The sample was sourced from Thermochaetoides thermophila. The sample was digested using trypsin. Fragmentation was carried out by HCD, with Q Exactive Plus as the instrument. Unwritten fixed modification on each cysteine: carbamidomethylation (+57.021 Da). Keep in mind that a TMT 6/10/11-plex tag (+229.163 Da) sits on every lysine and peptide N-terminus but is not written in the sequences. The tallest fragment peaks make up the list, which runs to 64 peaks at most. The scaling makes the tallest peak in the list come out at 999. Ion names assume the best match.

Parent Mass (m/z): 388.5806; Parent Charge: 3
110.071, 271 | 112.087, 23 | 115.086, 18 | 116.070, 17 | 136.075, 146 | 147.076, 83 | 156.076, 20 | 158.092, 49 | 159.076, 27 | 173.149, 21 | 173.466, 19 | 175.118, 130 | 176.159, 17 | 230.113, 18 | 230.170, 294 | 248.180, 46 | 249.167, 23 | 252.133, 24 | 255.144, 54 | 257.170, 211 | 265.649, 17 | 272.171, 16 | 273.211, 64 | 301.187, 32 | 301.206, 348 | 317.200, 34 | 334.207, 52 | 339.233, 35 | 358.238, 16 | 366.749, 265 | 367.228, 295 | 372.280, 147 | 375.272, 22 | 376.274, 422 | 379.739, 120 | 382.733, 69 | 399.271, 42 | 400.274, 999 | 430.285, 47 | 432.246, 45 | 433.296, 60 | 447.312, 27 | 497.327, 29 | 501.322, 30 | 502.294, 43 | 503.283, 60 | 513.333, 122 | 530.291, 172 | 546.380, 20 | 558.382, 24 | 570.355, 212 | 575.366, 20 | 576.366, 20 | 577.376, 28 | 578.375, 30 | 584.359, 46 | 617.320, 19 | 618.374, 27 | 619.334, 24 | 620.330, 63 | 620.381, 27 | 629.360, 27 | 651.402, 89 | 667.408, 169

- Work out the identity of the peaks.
  376.27 (y1) | 513.33 (y2) | 257.17 (y2^2+) | 570.36 (y3) | 667.41 (y4) | 334.21 (y4^2+) | 382.73 (y5^2+) | 301.21 (b1) | 400.27 (b2) | 497.33 (b3) | 651.40 (b5) | 576.37 (b4-H2O) | 273.21 (a1) | 372.28 (a2) | 252.13 (internal PPG) | 110.07 (imm. H) | 230.17 (cleaved tag)

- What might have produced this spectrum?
  AVPPGHK
How sure: 99%

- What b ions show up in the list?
  b1, b2, b3 and b5.

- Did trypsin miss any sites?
  No, none.

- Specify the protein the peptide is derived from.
  asparagine--tRNA ligase (CTHT_0069950, G0SHG6, Chaetomium thermophilum), residues 219 to 225.

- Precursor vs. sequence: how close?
  Theoretical m/z 388.5816; mass error -2.4 ppm.